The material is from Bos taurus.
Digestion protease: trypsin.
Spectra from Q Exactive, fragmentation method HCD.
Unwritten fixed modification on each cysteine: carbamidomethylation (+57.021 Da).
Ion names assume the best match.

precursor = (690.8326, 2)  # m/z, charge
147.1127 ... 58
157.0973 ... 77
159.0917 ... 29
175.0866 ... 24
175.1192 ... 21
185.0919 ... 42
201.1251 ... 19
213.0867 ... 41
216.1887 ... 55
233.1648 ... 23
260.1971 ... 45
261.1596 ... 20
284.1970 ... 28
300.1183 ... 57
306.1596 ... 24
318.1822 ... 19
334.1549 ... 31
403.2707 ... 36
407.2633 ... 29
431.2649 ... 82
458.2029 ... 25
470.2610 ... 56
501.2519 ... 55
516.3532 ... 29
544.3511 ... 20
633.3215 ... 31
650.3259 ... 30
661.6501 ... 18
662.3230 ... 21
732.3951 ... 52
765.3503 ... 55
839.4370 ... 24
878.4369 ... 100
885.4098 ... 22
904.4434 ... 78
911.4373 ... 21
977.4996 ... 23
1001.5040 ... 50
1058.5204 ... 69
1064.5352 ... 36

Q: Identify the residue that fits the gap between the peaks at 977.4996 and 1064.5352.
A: Observed difference: 87.0356. Matching residue: serine (S). Residue mass: 87.0320.

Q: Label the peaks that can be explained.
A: 175.1192 y1+ +R; 650.3259 y5+; 765.3503 y6+ +D; 878.4369 y7+ +L; 977.4996 y8+ +V; 1064.5352 y9+ +S; 157.0973 b2+ +VG

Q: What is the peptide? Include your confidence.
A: VGCSVLDEAFQR [confident]

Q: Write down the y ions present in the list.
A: y1, y5, y6, y7, y8 and y9.

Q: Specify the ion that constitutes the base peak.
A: The peak at m/z 878.4369 is the ion y7+, which here means the last 7 residues (LDEAFQR), charge 1+.